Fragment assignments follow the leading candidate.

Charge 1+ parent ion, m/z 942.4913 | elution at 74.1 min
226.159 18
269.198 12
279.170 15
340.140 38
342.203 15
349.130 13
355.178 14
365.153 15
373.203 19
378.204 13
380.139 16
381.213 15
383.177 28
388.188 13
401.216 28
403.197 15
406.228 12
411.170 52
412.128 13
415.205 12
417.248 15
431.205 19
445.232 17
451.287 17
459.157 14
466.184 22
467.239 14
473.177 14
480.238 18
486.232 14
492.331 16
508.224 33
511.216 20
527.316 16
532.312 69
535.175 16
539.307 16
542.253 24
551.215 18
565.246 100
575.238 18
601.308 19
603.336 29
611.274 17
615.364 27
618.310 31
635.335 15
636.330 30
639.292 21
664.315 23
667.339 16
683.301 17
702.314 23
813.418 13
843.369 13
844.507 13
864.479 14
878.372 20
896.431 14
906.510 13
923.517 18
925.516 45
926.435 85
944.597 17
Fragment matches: y2 = 279.170 | a4 = 383.177 | int(PGVF) = 401.216 | b4 = 411.170 | y4-H2O = 417.248 | b5 = 508.224 | y5 = 532.312 | b6 = 565.246 | b7 = 664.315
Best candidate: (pyro)-QPMAPGVFL
Match confidence: almost certain
Modified residues: cyclisation to pyroglutamate on the N-terminus
Monoisotopic mass: 941.4681 Da
Precursor error: +16.9 ppm
Intensity explained: 26%
Bond coverage: 4 of 8
Protein match: Lysine-specific demethylase PHF2 (PHF2, O75151)
Protein positions: 1042-1050
Organism: Homo sapiens
Measured neutral mass: 941.484 Da

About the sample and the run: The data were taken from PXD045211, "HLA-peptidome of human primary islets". The sample was obtained from Homo sapiens. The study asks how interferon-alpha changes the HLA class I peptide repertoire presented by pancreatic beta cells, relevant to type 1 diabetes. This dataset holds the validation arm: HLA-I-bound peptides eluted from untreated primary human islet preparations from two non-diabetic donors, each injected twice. Proteolytic digestion was not part of the sample preparation. Mass spectrometer: timsTOF SCP.